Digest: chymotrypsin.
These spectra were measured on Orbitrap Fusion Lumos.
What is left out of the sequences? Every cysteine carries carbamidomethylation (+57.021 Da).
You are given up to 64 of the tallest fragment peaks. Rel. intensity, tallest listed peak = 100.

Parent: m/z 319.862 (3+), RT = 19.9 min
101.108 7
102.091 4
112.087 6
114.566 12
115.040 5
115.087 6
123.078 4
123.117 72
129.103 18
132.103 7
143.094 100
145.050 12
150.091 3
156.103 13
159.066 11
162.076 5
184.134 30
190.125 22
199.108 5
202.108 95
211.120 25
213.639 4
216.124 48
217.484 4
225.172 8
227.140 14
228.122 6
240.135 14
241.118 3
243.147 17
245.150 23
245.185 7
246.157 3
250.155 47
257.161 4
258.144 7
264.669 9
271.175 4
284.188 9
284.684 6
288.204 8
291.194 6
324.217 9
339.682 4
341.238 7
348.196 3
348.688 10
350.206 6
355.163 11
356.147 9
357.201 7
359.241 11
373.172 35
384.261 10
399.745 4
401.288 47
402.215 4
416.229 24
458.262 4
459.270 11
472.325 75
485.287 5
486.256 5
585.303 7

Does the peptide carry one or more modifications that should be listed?
No, none.

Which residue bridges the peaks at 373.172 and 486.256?
Gap 113.084: leucine or isoleucine (L/I), residue mass 113.084.

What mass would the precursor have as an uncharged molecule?
956.564 Da, the result of (m/z minus 1.00728) times 3.

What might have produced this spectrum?
KEDLARLL
Probability correct: 0.99

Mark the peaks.
101.11 [a1]; 112.09 [immonium R-NH3]; 132.10 [y1]; 240.14 [b2-H2O]; 241.12 [b2-NH3]; 245.19 [y2]; 258.14 [b2]; 348.20 [b6-H2O(2+)]; 348.69 [b6-NH3(2+)]; 355.16 [b3-H2O]; 356.15 [b3-NH3]; 357.20 [b6(2+)]; 373.17 [b3]; 384.26 [y3-NH3]; 401.29 [y3]; 458.26 [a4]; 472.33 [y4]; 486.26 [b4]